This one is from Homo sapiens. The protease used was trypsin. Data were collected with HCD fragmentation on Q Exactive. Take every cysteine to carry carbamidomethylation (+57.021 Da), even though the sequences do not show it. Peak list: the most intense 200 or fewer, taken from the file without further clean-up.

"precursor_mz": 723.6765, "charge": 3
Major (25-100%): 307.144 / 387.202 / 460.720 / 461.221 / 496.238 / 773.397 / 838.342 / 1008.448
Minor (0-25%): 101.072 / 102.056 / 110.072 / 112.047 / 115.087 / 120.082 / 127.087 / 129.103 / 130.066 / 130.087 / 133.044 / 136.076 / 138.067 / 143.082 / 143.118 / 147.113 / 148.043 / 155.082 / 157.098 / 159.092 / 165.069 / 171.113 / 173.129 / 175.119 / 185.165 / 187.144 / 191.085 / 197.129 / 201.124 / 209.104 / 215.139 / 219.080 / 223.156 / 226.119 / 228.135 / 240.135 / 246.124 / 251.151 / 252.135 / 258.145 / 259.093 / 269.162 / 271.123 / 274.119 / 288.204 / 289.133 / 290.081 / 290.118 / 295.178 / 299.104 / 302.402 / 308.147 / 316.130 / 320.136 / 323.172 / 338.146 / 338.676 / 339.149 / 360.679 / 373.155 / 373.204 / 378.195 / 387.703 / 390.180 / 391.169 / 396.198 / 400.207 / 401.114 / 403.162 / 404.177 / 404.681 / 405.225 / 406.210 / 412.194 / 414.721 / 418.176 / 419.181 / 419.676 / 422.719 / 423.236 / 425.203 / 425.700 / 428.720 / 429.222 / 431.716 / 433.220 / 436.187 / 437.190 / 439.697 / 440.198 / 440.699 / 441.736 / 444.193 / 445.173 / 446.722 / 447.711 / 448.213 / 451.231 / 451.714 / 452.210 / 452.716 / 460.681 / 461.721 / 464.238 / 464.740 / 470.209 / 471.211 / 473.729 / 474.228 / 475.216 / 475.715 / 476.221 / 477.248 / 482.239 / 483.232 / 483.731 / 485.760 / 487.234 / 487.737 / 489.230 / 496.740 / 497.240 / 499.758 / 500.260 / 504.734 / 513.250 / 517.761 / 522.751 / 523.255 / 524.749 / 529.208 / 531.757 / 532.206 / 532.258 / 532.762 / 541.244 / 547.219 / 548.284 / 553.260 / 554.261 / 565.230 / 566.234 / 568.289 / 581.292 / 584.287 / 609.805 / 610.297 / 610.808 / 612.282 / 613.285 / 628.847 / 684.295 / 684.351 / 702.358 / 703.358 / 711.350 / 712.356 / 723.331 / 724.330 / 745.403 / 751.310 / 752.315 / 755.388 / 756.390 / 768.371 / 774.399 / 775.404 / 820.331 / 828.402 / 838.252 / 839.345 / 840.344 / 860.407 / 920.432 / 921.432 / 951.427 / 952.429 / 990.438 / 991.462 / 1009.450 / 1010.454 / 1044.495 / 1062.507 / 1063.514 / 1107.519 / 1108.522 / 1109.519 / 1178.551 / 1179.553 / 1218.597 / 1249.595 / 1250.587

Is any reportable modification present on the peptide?
Yes - oxidation on M9.

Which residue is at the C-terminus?
Lysine (K).

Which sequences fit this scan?
EAHLPPGAM[Oxidation]AAVGLSWEECK
ID confidence: 99%

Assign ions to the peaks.
102.056 a1, 110.072 immonium H, 115.087 internal-AA-CO, 127.087 internal-PG-CO, 129.103 y1-H2O, 130.087 y1-NH3, 133.044 immonium C(cam), 143.082 internal-AA, 143.118 internal-AV-CO, 147.113 y1, 155.082 internal-PG, 157.098 internal-VG, 159.092 immonium W, 171.113 internal-AV, 173.129 internal-LS-CO, 191.085 internal-AM[Oxidation]-CO, 201.124 internal-LS, 209.104 internal-AH, 219.080 internal-AM[Oxidation], 223.156 internal-HL-CO, 226.119 b4²⁺, 228.135 internal-AVG, 240.135 internal-GLS-H2O, 246.124 internal-SW-CO, 251.151 internal-HL, 252.135 internal-PPG, 258.145 internal-GLS, 259.093 internal-EE, 274.119 internal-SW, 289.133 y2-H2O, 290.081 internal-EC, 290.118 y2-NH3, 307.144 y2, 308.147 y2 13C, 316.130 internal-WE, 320.136 b3-H2O, 323.172 b6²⁺, 338.146 b3, 339.149 b3 13C, 373.155 internal-PGAM[Oxidation], 378.195 b8-H2O²⁺, 387.202 b8²⁺, 387.703 b8²⁺ 13C, 403.162 internal-SWE, 418.176 y3-H2O, 419.181 y3-H2O 13C, 419.676 y6²⁺, 423.236 a4, 433.220 b4-H2O, 436.187 y3, 437.190 y3 13C, 444.193 internal-PGAM[Oxidation]A, 445.173 internal-WEE, 451.231 b4, 451.714 b9-H2O²⁺, 460.720 b9²⁺, 461.221 b9²⁺ 13C, 461.721 b9²⁺ 13C2, 470.209 internal-PPGAM[Oxidation], 471.211 internal-PPGAM[Oxidation] 13C, 487.234 b10-H2O²⁺, 487.737 b10-H2O²⁺ 13C, 496.238 b10²⁺, 496.740 b10²⁺ 13C, 497.240 b10²⁺ 13C2, 522.751 b11-H2O²⁺, 523.255 b11-H2O²⁺ 13C, 531.757 b11²⁺, 532.206 internal-SWEE, 532.258 b11²⁺ 13C, 532.762 b11²⁺ 13C2, 541.244 internal-PPGAM[Oxidation]A, 547.219 y4-H2O, 548.284 b5, 565.230 y4, 566.234 y4 13C, 581.292 b12²⁺, 609.805 b13²⁺, 684.351 b7-H2O, 702.358 b7, 703.358 b7 13C, 745.403 a8, 751.310 y5, 752.315 y5 13C, 755.388 b8-H2O, 756.390 b8-H2O 13C, 773.397 b8, 774.399 b8 13C, 775.404 b8 13C2, 820.331 y6-H2O, 838.342 y6, 839.345 y6 13C, 840.344 y6 13C2, 920.432 b9, 921.432 b9 13C, 951.427 y7, 952.429 y7 13C, 990.438 y8-H2O, 991.462 b10, 1008.448 y8, 1009.450 y8 13C, 1010.454 y8 13C2, 1044.495 b11-H2O, 1062.507 b11, 1063.514 b11 13C, 1107.519 y9, 1108.522 y9 13C, 1109.519 y9 13C2, 1178.551 y10, 1179.553 y10 13C, 1218.597 b13, 1249.595 y11

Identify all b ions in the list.
b3, b4, b5, b6, b7, b8, b9, b10, b11, b12 and b13.